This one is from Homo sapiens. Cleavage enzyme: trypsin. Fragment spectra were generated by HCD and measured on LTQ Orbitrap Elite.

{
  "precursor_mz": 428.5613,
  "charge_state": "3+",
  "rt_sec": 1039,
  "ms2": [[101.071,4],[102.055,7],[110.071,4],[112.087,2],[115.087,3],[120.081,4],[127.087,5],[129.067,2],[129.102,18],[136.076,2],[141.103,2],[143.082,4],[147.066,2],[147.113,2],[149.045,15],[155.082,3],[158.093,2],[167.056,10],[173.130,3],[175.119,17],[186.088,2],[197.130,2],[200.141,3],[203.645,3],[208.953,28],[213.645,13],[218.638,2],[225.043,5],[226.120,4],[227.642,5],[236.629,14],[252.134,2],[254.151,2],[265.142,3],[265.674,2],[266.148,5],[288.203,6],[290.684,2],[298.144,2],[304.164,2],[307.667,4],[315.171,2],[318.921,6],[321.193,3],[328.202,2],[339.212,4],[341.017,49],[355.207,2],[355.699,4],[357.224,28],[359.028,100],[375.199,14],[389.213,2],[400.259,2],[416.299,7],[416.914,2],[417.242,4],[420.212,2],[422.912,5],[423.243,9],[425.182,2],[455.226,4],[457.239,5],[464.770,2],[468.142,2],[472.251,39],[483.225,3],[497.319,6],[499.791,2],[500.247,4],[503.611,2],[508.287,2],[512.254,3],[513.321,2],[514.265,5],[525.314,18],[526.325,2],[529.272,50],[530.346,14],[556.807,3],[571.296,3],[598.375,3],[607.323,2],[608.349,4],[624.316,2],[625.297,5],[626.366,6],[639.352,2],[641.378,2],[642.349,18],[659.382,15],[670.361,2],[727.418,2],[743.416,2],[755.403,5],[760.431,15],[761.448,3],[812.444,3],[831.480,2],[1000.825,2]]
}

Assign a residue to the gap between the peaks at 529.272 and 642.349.
The spacing comes out at 113.077. That corresponds to leucine or isoleucine (L/I), residue mass 113.084.

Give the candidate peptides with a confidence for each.
  AAKGEGQLGPAER [99%]

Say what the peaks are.
  175.119 y1
  304.164 y2
  375.199 y3
  472.251 y4
  236.629 y4(2+)
  529.272 y5
  265.142 y5(2+)
  642.349 y6
  571.296 y11(2+)
  143.082 b2
  328.202 b4
  457.239 b5
  514.265 b6
  755.403 b8
  158.093 y1-NH3
  455.226 y4-NH3
  512.254 y5-NH3
  254.151 b3-NH3
  127.087 b3-H2O(2+)
  624.316 b7-H2O
  625.297 b7-NH3
  115.087 a2
  226.120 internal-GPA
  101.071 imm Q
  102.055 imm E
  112.087 imm R-NH3

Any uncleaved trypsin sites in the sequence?
1 found, after K3.

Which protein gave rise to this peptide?
Elongation factor 2 (EEF2, P13639), residues 237 to 249.

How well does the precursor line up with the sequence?
By calculation the m/z is 428.5616, which means an error of -0.7 ppm.

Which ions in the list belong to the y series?
y1, y2, y3, y4, y5, y6 and y11.